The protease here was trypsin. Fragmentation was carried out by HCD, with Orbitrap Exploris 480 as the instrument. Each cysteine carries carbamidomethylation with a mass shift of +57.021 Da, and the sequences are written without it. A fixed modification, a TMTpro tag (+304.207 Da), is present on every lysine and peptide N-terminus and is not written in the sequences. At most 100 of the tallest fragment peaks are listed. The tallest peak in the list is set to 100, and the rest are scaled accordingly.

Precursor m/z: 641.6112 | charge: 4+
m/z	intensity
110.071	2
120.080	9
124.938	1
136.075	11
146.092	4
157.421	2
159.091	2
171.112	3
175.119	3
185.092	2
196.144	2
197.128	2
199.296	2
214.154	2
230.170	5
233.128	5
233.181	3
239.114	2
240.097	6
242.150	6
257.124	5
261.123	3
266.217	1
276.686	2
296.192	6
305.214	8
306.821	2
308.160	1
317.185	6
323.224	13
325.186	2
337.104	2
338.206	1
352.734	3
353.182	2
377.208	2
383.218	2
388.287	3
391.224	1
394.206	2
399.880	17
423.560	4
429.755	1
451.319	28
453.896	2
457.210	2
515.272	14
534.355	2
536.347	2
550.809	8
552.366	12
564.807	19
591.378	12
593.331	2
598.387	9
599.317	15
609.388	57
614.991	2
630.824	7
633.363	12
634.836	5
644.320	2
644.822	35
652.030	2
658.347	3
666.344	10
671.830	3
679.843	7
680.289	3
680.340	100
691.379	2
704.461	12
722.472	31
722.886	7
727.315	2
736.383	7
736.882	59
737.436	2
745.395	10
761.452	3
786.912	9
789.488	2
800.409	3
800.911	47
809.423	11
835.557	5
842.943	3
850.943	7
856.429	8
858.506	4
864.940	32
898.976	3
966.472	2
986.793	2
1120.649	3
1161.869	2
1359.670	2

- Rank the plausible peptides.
  GRDQGPNVCALQQILGTK
Match confidence: firm

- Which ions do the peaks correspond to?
  451.319  y1
552.366  y2
276.686  y2^2+
609.388  y3
722.472  y4
835.557  y5
633.363  b3
317.185  b3^2+
515.272  b7^2+
564.807  b8^2+
644.822  b9^2+
1359.670  b10
680.340  b10^2+
736.882  b11^2+
800.911  b12^2+
864.940  b13^2+
534.355  y2-H2O
591.378  y3-H2O
296.192  y3-H2O^2+
704.461  y4-H2O
352.734  y4-H2O^2+
671.830  b10-NH3^2+
856.429  b13-NH3^2+
171.112  int(LG)
214.154  int(LQ-CO)
242.150  int(LQ)
257.124  int(QQ)
305.214  whole tag

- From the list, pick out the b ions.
  b3, b7, b8, b9, b10, b11, b12 and b13.

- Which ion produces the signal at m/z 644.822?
  At m/z 644.822: b9^2+, corresponding to the first 9 residues (GRDQGPNVC), charge 2+.

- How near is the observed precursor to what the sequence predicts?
  Calculated m/z: 641.6122; error: -1.6 ppm.